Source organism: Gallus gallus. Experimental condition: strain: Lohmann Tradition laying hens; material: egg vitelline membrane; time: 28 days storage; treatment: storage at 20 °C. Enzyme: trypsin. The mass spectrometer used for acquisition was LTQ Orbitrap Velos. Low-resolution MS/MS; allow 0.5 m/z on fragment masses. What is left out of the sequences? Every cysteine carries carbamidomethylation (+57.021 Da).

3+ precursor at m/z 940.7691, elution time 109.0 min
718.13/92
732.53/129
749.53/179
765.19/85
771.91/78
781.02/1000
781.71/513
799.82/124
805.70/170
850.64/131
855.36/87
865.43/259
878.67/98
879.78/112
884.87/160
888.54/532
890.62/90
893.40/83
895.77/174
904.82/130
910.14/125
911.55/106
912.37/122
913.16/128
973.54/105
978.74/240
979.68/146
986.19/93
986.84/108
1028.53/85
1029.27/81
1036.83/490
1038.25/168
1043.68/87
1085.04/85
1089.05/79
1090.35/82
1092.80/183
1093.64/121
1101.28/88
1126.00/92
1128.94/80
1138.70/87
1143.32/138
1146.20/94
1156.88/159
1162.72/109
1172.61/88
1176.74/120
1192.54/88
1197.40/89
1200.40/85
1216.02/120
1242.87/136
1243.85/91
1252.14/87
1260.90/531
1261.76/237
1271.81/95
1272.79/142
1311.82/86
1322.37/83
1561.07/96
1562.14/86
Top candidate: EVDYLETQNPAPPCVEVDEVLM(ox)EK [90%]
Chemical formula: C121H190N28O45S2 | Error: -0.9 ppm | Bond coverage: 8 of 23 | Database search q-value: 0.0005 | Protein: Olfactomedin-like protein 3 (OLFML3, Q25C36) | Protein positions: 91-114 | Measured neutral mass: 2819.285 Da | Residues whose order the peaks leave open: E1-L5, Q8-N9, P10-A11, P12-V17, E19-V20, L21-K24
Fragment assignments: b6 at 749.53, y13-H2O++ at 771.91, y13++ at 781.02, b7 at 850.64, y7 at 879.78, y8 or b8 at 978.74, y17++ at 986.19, b18++ at 1029.27, y18++ at 1036.83, b9 at 1092.80, b9 isotope at 1093.64, y19++ at 1101.28, b20++ at 1143.32, b11-H2O at 1242.87, b11-H2O isotope at 1243.85, b11 at 1260.90, b11 isotope at 1261.76, y13 at 1561.07, y13 isotope at 1562.14